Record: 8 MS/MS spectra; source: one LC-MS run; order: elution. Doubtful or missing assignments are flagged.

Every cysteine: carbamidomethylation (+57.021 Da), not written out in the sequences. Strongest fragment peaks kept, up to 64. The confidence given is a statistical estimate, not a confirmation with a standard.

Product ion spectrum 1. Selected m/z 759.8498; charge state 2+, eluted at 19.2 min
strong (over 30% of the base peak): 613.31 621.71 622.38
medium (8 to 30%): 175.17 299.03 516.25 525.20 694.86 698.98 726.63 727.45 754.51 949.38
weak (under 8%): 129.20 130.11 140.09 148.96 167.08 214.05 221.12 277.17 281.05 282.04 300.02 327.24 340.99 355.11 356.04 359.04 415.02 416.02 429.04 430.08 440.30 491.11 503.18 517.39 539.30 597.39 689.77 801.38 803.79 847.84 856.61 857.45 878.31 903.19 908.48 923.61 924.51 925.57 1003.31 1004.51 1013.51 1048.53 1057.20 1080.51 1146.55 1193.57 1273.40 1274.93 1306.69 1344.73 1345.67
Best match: not identified

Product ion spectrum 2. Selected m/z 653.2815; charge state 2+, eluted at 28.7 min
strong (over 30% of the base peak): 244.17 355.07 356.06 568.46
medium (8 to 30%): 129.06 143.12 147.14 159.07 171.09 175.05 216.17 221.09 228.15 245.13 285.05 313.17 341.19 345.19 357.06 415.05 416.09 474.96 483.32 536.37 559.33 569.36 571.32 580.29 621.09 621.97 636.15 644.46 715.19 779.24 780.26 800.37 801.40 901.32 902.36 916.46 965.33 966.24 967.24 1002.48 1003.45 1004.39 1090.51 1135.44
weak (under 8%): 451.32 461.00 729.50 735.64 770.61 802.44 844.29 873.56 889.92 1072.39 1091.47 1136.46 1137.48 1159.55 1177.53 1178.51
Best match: unknown

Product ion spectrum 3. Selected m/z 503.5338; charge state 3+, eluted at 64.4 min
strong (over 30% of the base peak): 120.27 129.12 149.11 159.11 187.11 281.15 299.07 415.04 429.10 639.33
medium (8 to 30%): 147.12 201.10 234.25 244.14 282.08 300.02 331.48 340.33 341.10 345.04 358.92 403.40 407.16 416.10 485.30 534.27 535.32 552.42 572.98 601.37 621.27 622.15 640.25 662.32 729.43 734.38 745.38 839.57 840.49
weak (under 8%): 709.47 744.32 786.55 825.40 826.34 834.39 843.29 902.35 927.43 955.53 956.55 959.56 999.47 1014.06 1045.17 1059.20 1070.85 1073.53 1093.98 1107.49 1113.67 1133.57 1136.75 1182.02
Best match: no confident match

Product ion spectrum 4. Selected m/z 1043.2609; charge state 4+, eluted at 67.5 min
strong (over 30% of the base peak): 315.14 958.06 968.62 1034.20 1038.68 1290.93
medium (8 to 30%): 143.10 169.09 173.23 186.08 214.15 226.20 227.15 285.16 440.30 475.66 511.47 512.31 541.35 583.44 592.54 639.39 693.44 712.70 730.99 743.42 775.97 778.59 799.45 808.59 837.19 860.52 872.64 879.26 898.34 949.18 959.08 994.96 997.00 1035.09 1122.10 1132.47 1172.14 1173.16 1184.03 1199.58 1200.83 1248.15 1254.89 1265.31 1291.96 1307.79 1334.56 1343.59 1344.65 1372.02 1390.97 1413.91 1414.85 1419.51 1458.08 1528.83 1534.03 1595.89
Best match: none found

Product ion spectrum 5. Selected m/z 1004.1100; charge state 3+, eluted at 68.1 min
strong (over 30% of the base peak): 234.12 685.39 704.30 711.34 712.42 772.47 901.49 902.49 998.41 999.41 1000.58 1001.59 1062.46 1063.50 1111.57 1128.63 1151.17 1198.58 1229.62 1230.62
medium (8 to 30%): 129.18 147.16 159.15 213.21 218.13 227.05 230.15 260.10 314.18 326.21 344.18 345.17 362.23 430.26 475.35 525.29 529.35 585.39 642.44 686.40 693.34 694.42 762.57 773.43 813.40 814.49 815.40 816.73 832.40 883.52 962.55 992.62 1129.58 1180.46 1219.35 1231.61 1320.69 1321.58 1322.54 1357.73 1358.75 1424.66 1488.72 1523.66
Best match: TAAWVLNNGQYEEDVEETEQNQDEAK (highly likely, 90%)
Molecular formula: C126H188N34O52
Mass error: -1.0 ppm
Backbone bonds with an ion: 9 of 25
Peak labels:
mz,ion
147.16,y(1)
218.13,y(2)
704.30,y(6)
832.40,y(7)
1062.46,y(9)
1320.69,y(11)
430.26,b(4)
529.35,b(5)
642.44,b(6)
129.18,y(1)-H2O
901.49,b(16)-H2O++
998.41,precursor-H2O+++
159.15,immonium W
1321.58,y(11) iso1

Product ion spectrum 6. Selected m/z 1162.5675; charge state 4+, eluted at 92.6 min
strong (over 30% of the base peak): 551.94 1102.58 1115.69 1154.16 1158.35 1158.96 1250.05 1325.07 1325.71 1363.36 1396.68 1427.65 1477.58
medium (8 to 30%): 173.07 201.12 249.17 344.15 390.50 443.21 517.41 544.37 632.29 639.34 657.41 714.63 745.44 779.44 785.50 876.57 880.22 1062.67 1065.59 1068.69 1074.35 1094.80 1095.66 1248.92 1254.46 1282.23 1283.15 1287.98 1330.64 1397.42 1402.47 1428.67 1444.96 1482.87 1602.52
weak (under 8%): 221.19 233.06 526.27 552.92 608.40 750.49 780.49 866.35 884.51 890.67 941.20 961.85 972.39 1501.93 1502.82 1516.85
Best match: none found

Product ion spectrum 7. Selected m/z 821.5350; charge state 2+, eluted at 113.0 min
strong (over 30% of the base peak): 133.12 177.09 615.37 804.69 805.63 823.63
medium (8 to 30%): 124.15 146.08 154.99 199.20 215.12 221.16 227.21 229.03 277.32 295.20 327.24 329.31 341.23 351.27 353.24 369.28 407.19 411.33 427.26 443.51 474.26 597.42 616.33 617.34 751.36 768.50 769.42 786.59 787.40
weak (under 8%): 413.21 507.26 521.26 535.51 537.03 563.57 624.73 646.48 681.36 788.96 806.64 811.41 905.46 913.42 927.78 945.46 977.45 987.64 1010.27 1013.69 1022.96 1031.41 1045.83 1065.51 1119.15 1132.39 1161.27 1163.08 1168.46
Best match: not identified

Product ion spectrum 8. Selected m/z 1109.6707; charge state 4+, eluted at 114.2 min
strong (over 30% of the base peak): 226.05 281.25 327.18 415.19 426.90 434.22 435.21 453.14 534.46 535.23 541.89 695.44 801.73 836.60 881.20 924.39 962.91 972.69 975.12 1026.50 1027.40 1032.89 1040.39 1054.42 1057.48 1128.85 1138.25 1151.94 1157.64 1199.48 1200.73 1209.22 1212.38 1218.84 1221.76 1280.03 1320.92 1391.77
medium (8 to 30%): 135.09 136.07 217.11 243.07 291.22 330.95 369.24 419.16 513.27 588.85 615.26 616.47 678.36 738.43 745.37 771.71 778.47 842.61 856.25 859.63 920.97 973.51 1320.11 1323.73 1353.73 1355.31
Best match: unknown

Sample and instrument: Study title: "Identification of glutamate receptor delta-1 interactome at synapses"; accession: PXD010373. Source species: Mus musculus. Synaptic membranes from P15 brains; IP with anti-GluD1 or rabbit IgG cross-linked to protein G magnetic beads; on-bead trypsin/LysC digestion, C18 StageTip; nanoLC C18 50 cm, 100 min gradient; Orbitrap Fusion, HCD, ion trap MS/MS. Recorded for this sample: strain: Swiss; material: brain synaptic membrane fraction; time: postnatal day 15; extract: immunoprecipitation, on-bead tryptic digest. Cleavage enzyme: trypsin. Spectra were acquired by HCD fragmentation; the instrument was Orbitrap Fusion Lumos. Low-resolution MS/MS; allow 0.5 m/z on fragment masses.